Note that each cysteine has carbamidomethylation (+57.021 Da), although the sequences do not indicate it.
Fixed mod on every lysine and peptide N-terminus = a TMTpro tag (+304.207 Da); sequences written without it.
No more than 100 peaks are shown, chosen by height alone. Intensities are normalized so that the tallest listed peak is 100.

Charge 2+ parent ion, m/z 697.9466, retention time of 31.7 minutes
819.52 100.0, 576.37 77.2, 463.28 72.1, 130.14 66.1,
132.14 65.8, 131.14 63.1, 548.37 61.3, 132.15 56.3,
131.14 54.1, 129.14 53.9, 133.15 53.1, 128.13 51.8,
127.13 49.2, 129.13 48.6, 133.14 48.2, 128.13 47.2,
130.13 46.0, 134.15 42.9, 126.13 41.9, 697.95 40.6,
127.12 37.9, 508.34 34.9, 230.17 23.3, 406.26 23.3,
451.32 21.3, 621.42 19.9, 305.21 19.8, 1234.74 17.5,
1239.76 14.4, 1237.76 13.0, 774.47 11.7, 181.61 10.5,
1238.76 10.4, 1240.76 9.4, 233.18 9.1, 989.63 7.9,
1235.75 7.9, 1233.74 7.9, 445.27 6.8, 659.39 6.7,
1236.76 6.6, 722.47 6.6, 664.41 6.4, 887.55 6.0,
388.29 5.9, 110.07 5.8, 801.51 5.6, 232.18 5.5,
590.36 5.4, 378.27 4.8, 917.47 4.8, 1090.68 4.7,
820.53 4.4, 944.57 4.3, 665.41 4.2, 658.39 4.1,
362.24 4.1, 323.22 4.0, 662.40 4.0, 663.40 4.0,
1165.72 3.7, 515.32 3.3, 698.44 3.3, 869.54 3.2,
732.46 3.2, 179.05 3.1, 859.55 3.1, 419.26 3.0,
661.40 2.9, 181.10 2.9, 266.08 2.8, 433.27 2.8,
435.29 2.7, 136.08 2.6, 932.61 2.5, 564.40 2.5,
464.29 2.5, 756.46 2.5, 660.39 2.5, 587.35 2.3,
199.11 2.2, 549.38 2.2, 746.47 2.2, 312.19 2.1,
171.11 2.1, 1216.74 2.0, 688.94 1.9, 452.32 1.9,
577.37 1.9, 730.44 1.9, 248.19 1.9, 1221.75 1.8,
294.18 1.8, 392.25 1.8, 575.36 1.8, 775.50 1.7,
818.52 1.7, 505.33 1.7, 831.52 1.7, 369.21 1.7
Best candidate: TGIPTLGK
Confidence in the match: near certain
Precursor mass error: -0.2 ppm | Explained intensity: 85% | Bond coverage: 7 of 7 | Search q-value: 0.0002 | Taxon: Homo sapiens
Annotated peaks: y5 = 819.52, b3 = 576.37, b2 = 463.28, reporter = 130.14, reporter = 132.14, reporter = 131.14, a3 = 548.37, reporter = 132.15, reporter = 131.14, reporter = 129.14, reporter = 133.15, reporter = 128.13, reporter = 127.13, reporter = 129.13, reporter = 133.14, reporter = 128.13, reporter = 130.13, reporter = 134.15, reporter = 126.13, precursor(2+) = 697.95, reporter = 127.12, y2 = 508.34, b1 = 406.26, y1 = 451.32, y3 = 621.42, cleaved tag = 305.21, b5 = 774.47, y7 = 989.63, b2-H2O = 445.27, y4 = 722.47, b6 = 887.55, y5-H2O = 801.51, a1 = 378.27, y5+i = 820.53, b7 = 944.57, precursor(2+)+i = 698.44, b6-H2O = 869.54, a6 = 859.55, internal PT-H2O = 181.10, a2 = 435.29, y6 = 932.61, b2+i = 464.29, b5-H2O = 756.46, internal PT = 199.11, a3+i = 549.38, a5 = 746.47, internal IPT = 312.19, internal GI = 171.11, precursor-H2O(2+) = 688.94, y1+i = 452.32, b3+i = 577.37, internal IPT-H2O = 294.18, internal GIPT = 369.21

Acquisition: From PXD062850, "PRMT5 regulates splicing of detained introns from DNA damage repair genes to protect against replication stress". Sample: Homo sapiens. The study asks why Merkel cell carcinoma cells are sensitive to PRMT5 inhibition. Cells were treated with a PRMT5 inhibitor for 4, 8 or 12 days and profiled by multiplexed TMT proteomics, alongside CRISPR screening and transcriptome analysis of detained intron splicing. Sample conditions: material: Merkel cell carcinoma cells. Digestion was done with trypsin. Tandem mass spectra were obtained on Orbitrap Eclipse by means of HCD fragmentation.